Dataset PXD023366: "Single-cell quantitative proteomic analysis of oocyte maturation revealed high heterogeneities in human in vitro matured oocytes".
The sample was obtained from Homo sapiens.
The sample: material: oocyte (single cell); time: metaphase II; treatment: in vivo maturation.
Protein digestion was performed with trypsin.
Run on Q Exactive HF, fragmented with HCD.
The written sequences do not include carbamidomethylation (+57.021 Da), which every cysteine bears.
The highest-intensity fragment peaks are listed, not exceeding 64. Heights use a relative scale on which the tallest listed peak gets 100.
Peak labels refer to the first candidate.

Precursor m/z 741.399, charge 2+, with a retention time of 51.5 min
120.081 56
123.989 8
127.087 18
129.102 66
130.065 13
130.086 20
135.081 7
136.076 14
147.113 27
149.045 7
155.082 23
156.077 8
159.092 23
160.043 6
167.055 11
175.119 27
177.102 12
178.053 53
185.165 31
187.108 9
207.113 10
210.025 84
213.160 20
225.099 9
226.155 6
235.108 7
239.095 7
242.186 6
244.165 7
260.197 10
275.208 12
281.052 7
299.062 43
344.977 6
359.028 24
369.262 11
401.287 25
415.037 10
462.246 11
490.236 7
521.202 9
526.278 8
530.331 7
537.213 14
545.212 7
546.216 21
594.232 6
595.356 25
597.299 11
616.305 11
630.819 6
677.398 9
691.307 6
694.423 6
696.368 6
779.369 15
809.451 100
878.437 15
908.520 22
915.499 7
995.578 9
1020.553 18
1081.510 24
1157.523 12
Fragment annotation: y1 175.119; y3 401.287; y8 1020.553; b2 235.108; b4 462.246; b9 1081.510; y5-H2O 595.356; a2 207.113; imm(F) 120.081; imm(Y) 136.076
Proposed peptides:
1. SFARPYFPDLLR - very likely, 90%
Modifications: none | Matched intensity: 19% | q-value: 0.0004 | Protein: Inactive protein-arginine deiminase type-6 (PADI6, Q6TGC4) | Position in protein: 608-619 | Organism: Homo sapiens | Measured neutral mass: 1480.783 Da